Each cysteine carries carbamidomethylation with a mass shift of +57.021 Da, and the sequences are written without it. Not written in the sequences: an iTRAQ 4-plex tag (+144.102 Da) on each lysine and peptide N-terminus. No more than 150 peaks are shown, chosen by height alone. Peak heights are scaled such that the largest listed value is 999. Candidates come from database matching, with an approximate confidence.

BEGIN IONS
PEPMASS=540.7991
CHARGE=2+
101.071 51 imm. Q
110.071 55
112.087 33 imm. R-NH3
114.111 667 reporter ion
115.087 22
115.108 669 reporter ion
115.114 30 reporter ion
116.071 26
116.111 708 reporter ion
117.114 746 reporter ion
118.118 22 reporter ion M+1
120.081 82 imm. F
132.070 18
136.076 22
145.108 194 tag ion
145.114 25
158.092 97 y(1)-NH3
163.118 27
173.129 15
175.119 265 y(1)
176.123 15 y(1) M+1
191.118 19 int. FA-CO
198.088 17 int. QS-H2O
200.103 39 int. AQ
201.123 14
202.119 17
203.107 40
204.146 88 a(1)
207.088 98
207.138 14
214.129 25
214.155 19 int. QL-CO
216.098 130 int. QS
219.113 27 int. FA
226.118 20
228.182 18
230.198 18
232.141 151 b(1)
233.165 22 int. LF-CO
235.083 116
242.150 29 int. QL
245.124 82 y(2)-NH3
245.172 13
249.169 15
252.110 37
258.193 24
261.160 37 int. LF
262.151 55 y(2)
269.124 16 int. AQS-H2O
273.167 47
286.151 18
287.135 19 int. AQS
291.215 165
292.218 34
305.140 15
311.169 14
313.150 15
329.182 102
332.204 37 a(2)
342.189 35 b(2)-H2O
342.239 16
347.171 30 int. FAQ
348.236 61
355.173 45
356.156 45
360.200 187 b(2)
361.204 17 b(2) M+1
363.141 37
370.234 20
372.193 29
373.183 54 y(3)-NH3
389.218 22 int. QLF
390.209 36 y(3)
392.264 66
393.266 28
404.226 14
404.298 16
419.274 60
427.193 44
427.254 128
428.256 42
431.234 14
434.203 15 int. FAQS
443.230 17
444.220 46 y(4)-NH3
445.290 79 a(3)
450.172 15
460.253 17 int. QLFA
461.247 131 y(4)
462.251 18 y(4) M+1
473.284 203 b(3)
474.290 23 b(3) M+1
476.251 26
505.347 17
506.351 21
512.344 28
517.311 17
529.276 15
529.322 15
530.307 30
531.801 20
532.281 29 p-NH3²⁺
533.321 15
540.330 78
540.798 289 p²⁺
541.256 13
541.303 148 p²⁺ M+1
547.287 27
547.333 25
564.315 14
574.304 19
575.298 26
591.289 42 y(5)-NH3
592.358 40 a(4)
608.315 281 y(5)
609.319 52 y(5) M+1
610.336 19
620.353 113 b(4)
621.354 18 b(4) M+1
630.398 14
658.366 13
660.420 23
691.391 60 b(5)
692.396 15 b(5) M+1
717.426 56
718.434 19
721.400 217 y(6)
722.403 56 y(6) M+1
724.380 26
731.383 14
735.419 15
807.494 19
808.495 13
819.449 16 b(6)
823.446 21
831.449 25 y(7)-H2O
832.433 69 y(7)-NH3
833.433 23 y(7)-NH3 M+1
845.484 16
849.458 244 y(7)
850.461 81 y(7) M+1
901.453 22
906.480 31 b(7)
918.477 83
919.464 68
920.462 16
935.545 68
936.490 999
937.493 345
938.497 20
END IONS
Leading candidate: SQLFAQSR (99%)
Matched intensity: 64%
Backbone bonds with an ion: 7 of 7
Residues whose order the peaks leave open: none

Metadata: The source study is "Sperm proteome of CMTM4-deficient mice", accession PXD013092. Organism of origin: Mus musculus. Recorded for this sample: material: sperm; itraq mix: Cmtm4 knockout and wild type. Proteolytic enzyme: trypsin. Spectra from Q Exactive.